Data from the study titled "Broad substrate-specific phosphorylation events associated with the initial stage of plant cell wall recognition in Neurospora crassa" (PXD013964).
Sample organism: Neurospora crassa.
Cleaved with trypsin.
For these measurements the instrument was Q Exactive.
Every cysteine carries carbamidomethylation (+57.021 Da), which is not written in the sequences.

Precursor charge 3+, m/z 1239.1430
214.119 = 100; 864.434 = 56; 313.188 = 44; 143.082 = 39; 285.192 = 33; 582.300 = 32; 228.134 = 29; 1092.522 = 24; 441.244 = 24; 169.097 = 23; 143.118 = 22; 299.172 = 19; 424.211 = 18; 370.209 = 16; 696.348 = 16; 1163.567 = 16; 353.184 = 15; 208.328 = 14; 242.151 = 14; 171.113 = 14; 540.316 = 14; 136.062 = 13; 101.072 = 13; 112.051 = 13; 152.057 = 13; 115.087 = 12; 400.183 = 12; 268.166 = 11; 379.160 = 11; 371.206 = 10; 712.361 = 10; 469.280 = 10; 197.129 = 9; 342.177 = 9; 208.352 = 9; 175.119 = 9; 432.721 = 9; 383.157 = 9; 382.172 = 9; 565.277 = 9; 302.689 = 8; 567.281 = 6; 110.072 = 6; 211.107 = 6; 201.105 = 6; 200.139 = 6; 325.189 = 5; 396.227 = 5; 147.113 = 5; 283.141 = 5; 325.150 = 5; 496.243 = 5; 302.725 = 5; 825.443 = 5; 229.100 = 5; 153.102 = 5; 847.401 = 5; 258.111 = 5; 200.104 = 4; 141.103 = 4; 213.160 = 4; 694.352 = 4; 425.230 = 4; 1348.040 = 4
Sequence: AAAVQVGDLPPS[Phospho]DS[Phospho]EES[Phospho]EDDANDAPMPANPNHSK (leaning, 75%) or none of these (doubtful, 25%)
Neutral mass: 3714.407 Da
Interpreted peaks:
214.119 = 100 (b_3); 864.434 = 56 (y_8); 313.188 = 44 (b_4); 143.082 = 39 (b_2); 285.192 = 33 (a_4); 582.300 = 32 (y_5); 228.134 = 29 (int. VQ); 1092.522 = 24 (y_10); 441.244 = 24 (b_5); 169.097 = 23 (int. AP); 143.118 = 22 (int. AV-CO); 299.172 = 19 (int. AVQ); 424.211 = 18 (?); 370.209 = 16 (int. AAVQ); 696.348 = 16 (y_6); 1163.567 = 16 (y_11); 353.184 = 15 (?); 208.328 = 14 (?); 242.151 = 14 (int. AAV); 171.113 = 14 (int. AV); 540.316 = 14 (b_6); 136.062 = 13 (?); 101.072 = 13 (immonium Q); 112.051 = 13 (?); 152.057 = 13 (?); 115.087 = 12 (a_2); 400.183 = 12 (int. QVGD); 268.166 = 11 (?); 379.160 = 11 (?); 371.206 = 10 (y_3); 712.361 = 10 (b_8); 469.280 = 10 (?); 197.129 = 9 (?); 342.177 = 9 (?); 208.352 = 9 (?); 175.119 = 9 (?); 432.721 = 9 (y_8^2); 383.157 = 9 (?); 382.172 = 9 (?); 565.277 = 9 (y_5-NH3); 302.689 = 8 (?); 567.281 = 6 (?); 110.072 = 6 (immonium H); 211.107 = 6 (?); 201.105 = 6 (int. PM-CO); 200.139 = 6 (int. VQ-CO); 325.189 = 5 (?); 396.227 = 5 (?); 147.113 = 5 (y_1); 283.141 = 5 (y_5-NH3^2); 325.150 = 5 (?); 496.243 = 5 (?); 302.725 = 5 (?); 825.443 = 5 (b_9); 229.100 = 5 (int. PM); 153.102 = 5 (?); 847.401 = 5 (y_8-NH3); 258.111 = 5 (?); 200.104 = 4 (?); 141.103 = 4 (int. AP-CO); 213.160 = 4 (?); 694.352 = 4 (b_8-H2O); 425.230 = 4 (?); 1348.040 = 4 (?)